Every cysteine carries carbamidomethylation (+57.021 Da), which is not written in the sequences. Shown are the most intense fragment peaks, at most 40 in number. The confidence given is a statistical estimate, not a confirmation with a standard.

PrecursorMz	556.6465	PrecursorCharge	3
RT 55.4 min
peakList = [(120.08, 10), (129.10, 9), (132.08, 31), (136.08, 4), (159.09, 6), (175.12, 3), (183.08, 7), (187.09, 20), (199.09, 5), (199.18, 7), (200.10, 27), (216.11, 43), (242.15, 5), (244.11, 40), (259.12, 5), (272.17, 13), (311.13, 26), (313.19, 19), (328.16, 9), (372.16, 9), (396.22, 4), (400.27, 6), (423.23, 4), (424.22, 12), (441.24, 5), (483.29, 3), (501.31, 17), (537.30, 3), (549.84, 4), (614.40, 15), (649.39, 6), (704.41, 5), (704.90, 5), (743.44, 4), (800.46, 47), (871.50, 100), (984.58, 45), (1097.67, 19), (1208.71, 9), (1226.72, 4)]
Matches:
1. GWQAQLIAGELTKPR [99%]
Modifications: none
Elemental formula: C75H122N22O21
Theoretical neutral mass: 1666.9155 Da
Share of listed intensity explained: 71%
Cleavages seen: 12 of 14
Protein match: Pyrroloquinoline quinone-dependent pyranose dehydrogenase beta-propeller domain-containing protein (SMACR_09305, A0A8S8ZWW0)
Protein positions: 40-54
Species: Sordaria macrospora
Precursor neutral mass: 1666.918 Da
Termini: one end was not made by the enzyme
Matched peaks: 159.09 [imm. W], 175.12 [y1], 200.10 [internal QA], 216.11 [a2], 242.15 [internal QL], 244.11 [b2], 272.17 [y2], 313.19 [internal AQL], 328.16 [internal QAQ], 372.16 [b3], 400.27 [y3], 441.24 [internal QAQL], 501.31 [y4], 614.40 [y5], 743.44 [y6], 800.46 [y7], 871.50 [y8], 984.58 [y9], 1097.67 [y10], 1208.71 [y11-NH3]

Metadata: Source species: Sordaria macrospora. Experimental condition: strain: R19027 (wild type); genotype: wild type; genome: PRJNA391581; material: mycelium; time: 7 days; medium: BMM liquid medium; method: trypsin digestion, pH 8. Enzymatic digestion was performed using trypsin.